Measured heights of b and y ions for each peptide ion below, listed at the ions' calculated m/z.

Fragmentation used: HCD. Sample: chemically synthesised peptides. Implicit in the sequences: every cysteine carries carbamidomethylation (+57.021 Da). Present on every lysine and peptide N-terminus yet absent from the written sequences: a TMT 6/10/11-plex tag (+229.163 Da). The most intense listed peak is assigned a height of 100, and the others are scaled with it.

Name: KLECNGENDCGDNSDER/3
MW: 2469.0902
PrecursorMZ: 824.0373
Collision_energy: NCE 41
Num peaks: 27
175.12 35 y1
294.22 11 b1²⁺
304.16 100 y2
350.76 8 b2²⁺
415.28 29 b3²⁺
419.19 2 y3
495.30 12 b4²⁺
506.22 3 y4
552.32 21 b5²⁺
580.83 23 b6²⁺
587.43 13 b1
620.26 40 y5
645.35 24 b7²⁺
702.37 11 b8²⁺
735.29 2 y6
759.88 34 b9²⁺
792.31 12 y7
829.55 7 b3
925.92 8 b12²⁺
952.34 26 y8
1067.37 7 y9
1083.98 3 b15²⁺
1103.63 4 b5
1181.41 11 y10
1289.69 3 b7
1367.48 2 y12
1481.52 2 y13

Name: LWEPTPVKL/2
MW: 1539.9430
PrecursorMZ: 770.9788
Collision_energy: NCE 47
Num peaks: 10
343.25 100 b1
489.36 29 y2
529.33 28 b2
588.43 6 y3
658.38 25 b3
685.48 32 y4
755.43 4 b4
786.53 3 y5
856.48 3 b5
883.58 6 y6

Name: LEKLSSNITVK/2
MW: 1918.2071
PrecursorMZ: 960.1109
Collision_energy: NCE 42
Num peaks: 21
343.25 36 b1
376.28 100 y1
472.30 44 b2
475.34 34 y2
515.34 7 b5²⁺
558.86 4 b6²⁺
576.39 32 y3
615.88 23 b7²⁺
672.42 12 b8²⁺
689.48 7 y4
803.52 8 y5
829.55 47 b3
890.55 7 y6
942.64 19 b4
977.58 9 y7
1029.67 10 b5
1090.67 6 y8
1116.70 6 b6
1230.75 30 b7
1343.83 6 b8
1444.88 6 b9

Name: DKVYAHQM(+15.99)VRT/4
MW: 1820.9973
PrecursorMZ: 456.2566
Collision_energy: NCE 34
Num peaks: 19
120.07 1 y1
276.17 5 y2
325.67 1 y5²⁺
345.20 4 b1
351.73 6 b2²⁺
375.24 8 y3
391.57 9 b6³⁺
394.20 5 y6²⁺
401.27 22 b3²⁺
434.25 15 b7³⁺
482.80 52 b4²⁺
516.29 1 b9³⁺
518.32 100 b5²⁺
522.27 8 y4
568.32 2 b10³⁺
586.85 24 b6²⁺
650.33 9 y5
650.87 1 b7²⁺
1035.62 2 b5

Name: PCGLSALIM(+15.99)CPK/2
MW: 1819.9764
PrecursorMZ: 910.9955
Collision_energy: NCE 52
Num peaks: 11
327.22 4 b1
376.28 55 y1
473.33 100 y2
487.25 53 b2
544.28 71 b3
633.36 9 y3
657.36 57 b4
744.39 88 b5
815.43 56 b6
928.51 18 b7
1041.60 4 b8

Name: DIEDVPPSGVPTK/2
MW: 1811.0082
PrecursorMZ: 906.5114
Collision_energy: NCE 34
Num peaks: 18
345.20 24 b1
376.28 14 y1
458.28 7 b2
477.32 3 y2
506.31 4 y8²⁺
574.38 63 y3
587.32 11 b3
673.44 3 y4
702.35 100 b4
730.47 4 y5
801.42 21 b5
817.50 4 y6
898.47 3 b6
914.55 9 y7
1011.60 24 y8
1110.67 2 y9
1139.58 2 b9
1238.65 1 b10